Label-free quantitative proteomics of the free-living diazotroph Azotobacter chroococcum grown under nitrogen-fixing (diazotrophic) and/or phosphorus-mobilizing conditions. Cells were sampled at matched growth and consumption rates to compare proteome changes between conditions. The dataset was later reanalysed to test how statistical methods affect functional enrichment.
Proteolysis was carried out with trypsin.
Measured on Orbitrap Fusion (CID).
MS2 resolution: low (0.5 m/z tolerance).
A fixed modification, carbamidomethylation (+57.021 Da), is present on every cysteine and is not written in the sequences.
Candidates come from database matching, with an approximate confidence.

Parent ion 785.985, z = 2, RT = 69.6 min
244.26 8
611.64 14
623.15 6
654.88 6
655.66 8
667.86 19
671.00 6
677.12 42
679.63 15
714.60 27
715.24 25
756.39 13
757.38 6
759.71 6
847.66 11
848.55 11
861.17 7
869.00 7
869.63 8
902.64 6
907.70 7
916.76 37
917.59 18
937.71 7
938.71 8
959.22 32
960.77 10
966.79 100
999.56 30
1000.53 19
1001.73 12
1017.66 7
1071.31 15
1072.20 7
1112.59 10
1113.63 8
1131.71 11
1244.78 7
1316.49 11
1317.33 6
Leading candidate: NVIINGINIGKLFR
Match probability: 90%
Modifications: none
Cleavages seen: 6 of 13
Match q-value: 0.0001
Observed mass: 1569.955 Da
Residues the ladder does not order: N1-V2, N8-R14
Peak labels:
611.64: b6
623.15: y11^2
679.63: y12^2
847.66: y7
960.77: y8
1017.66: y9
1131.71: y10
1244.78: y11